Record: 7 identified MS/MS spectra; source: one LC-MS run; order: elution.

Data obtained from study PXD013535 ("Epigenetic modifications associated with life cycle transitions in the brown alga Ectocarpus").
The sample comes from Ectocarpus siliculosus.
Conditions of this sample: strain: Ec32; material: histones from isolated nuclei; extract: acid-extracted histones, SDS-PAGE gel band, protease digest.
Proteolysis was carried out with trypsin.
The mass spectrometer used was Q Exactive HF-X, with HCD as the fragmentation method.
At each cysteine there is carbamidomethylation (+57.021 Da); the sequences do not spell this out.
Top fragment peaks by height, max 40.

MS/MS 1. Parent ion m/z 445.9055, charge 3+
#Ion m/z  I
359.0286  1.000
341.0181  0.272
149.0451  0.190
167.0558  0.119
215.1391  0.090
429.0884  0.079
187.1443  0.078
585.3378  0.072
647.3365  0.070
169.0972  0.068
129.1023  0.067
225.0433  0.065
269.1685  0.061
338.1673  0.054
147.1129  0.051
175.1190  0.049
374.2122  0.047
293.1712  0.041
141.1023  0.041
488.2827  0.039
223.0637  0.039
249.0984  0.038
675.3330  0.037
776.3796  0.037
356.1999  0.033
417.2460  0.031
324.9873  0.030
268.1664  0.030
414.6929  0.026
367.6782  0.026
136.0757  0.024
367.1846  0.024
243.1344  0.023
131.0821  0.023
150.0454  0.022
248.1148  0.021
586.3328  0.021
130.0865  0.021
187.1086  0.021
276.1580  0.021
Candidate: QHIEKDPALER, 0.90
Backbone bonds with an ion: 4 of 10
Observed mass: 1334.695 Da
Identified fragments: 175.12 [y1]; 248.11 [b2-H2O]; 249.10 [b2-NH3]; 293.17 [y5^2+]; 367.18 [b6-H2O^2+]; 367.68 [b6-NH3^2+]; 417.25 [y3]; 488.28 [y4]; 585.34 [y5]

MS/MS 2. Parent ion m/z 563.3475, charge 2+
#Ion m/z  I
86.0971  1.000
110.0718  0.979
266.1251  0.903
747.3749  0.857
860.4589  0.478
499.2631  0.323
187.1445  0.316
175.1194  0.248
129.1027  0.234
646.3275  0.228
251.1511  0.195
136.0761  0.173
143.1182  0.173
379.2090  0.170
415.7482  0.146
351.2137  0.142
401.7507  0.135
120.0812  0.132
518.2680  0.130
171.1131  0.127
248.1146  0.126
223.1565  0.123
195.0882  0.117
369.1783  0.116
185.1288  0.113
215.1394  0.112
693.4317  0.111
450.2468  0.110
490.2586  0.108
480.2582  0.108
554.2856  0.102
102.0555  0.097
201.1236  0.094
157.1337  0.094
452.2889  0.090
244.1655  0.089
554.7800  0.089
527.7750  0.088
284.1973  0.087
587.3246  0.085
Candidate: IGLVEELKPK, 0.90
Backbone bonds with an ion: 3 of 9
Observed mass: 1124.680 Da
Identified fragments: 86.10 [L/I immonium]; 102.06 [E immonium]; 129.10 [y1-H2O]; 143.12 [a2]; 171.11 [b2]; 244.17 [y2]; 284.20 [b3]

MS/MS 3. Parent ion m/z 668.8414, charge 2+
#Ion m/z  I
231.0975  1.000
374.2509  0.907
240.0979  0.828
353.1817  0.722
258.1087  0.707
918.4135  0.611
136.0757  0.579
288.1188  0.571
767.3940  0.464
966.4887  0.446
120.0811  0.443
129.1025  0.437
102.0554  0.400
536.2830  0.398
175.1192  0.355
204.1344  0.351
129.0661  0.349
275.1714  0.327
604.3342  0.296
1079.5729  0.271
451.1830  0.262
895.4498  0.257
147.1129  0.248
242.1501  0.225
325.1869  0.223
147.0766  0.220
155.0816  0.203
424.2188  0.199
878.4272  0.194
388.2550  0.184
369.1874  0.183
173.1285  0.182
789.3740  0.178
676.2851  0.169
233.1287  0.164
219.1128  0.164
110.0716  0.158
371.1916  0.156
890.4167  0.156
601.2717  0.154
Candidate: EQLAQYSELAGK, 0.99
Backbone bonds with an ion: 9 of 11
Observed mass: 1335.668 Da
Identified fragments: 102.06 [a1]; 129.07 [int. AG]; 129.10 [y1-H2O]; 136.08 [Y immonium]; 147.11 [y1]; 204.13 [y2]; 240.10 [b2-H2O]; 242.15 [int. QL]; 258.11 [b2]; 275.17 [y3]; 353.18 [b3-H2O]; 371.19 [b3]; 388.26 [y4]; 424.22 [b4-H2O]; 604.33 [y6]; 767.39 [y7]; 878.43 [y8-NH3]; 895.45 [y8]; 966.49 [y9]; 1079.57 [y10]

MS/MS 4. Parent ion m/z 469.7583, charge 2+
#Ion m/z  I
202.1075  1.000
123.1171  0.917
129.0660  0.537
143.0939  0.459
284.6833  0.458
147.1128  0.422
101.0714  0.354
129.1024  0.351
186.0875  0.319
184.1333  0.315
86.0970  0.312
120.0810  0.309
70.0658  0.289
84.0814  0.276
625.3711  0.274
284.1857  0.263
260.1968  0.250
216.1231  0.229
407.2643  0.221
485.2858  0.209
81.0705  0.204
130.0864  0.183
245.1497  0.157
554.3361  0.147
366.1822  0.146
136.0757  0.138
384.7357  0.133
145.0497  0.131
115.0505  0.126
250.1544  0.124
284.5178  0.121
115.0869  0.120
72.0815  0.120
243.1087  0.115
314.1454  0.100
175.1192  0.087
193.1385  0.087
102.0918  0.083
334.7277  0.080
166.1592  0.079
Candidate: AGGQAFFLK, 0.99
Backbone bonds with an ion: 7 of 8
Observed mass: 937.502 Da
Identified fragments: 84.08 [K-NH3 immonium]; 86.10 [L/I immonium]; 101.07 [a2]; 120.08 [F immonium]; 129.07 [b2]; 129.10 [y1-H2O]; 130.09 [y1-NH3]; 147.11 [y1]; 186.09 [b3]; 243.11 [int. GGQ]; 260.20 [y2]; 314.15 [b4]; 366.18 [int. AFF]; 407.26 [y3]; 554.34 [y4]; 625.37 [y5]

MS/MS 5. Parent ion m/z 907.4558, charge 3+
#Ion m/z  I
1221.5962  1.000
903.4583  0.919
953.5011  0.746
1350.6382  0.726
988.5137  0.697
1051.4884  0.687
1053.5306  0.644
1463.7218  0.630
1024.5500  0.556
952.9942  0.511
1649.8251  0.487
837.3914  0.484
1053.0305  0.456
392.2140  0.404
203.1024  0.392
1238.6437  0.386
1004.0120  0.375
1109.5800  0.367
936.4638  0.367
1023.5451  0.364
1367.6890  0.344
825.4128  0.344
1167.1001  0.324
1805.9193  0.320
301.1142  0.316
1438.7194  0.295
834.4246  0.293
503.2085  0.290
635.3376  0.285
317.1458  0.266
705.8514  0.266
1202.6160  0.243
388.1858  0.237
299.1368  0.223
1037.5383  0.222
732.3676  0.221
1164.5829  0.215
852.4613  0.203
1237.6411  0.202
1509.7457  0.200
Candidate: TTNADLEAVGVSVLEGIDVSDKDSGTK, 0.99
Backbone bonds with an ion: 18 of 26
Observed mass: 2719.346 Da
Identified fragments: 203.10 [b2]; 299.14 [b3-H2O]; 301.11 [int. NAD]; 317.15 [b3]; 388.19 [b4]; 392.21 [y4]; 503.21 [b5]; 635.34 [y6]; 732.37 [y14^2+]; 825.41 [y16^2+]; 837.39 [y8]; 903.46 [y18^2+]; 936.46 [y9]; 952.99 [y19^2+]; 953.50 [y19^2+ isotope]; 988.51 [y20^2+]; 1051.49 [y10]; 1053.03 [y21^2+]; 1053.53 [b11-H2O]; 1109.58 [y22^2+]; 1164.58 [y11]; 1167.10 [y23^2+]; 1202.62 [y24^2+]; 1221.60 [y12]; 1350.64 [y13]; 1463.72 [y14]; 1649.83 [y16]; 1805.92 [y18]

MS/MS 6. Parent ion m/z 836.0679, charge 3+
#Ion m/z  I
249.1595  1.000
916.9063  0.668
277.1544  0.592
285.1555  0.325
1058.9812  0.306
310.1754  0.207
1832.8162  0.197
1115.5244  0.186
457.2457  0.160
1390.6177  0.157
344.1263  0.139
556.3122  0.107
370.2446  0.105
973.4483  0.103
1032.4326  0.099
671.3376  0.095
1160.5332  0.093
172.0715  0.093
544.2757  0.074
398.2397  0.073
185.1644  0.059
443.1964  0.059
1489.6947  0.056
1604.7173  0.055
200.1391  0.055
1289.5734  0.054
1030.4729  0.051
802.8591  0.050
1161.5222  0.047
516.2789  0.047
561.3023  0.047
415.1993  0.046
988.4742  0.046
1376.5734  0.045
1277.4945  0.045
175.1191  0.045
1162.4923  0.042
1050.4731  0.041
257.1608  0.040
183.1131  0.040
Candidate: IYIGNLPMDVTEKDMDDVFYK, 0.99
Backbone bonds with an ion: 15 of 20
Observed mass: 2505.182 Da
Identified fragments: 172.07 [int. GN]; 249.16 [a2]; 277.15 [b2]; 285.16 [int. IGN]; 310.18 [y2]; 344.13 [int. PMD]; 398.24 [int. IGNL]; 443.20 [int. PMDV]; 457.25 [y3]; 544.28 [b5-NH3]; 556.31 [y4]; 561.30 [b5]; 671.34 [y5]; 802.86 [y13^2+]; 916.91 [y15^2+]; 973.45 [y16^2+]; 1030.47 [y17^2+]; 1032.43 [y8]; 1050.47 [y18-NH3^2+]; 1058.98 [y18^2+]; 1115.52 [y19^2+]; 1160.53 [y9]; 1289.57 [y10]; 1390.62 [y11]; 1489.69 [y12]; 1604.72 [y13]; 1832.82 [y15]

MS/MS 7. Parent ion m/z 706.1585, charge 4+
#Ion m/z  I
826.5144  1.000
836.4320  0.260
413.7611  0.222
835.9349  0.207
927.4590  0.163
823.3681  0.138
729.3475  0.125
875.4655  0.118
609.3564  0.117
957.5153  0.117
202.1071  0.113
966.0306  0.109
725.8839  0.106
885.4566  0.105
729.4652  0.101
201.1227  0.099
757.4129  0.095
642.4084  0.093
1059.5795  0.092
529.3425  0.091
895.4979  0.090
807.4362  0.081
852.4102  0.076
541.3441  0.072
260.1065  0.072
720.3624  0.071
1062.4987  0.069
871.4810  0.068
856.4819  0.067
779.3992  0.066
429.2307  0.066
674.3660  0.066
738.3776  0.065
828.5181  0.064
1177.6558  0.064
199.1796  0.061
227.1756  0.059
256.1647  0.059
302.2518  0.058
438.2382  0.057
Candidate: IPLVADPTKEISADYGVLIPSLGIALR, 0.90
Backbone bonds with an ion: 8 of 26
Observed mass: 2820.605 Da
Identified fragments: 199.18 [int. LI-CO]; 201.12 [int. IS]; 227.18 [int. LI]; 413.76 [y8^2+]; 529.34 [y5]; 609.36 [b6]; 725.88 [b14^2+]; 729.47 [y7]; 807.44 [b15^2+]; 826.51 [y8]; 835.93 [b16^2+]; 836.43 [b16^2+ isotope]; 885.46 [b17^2+]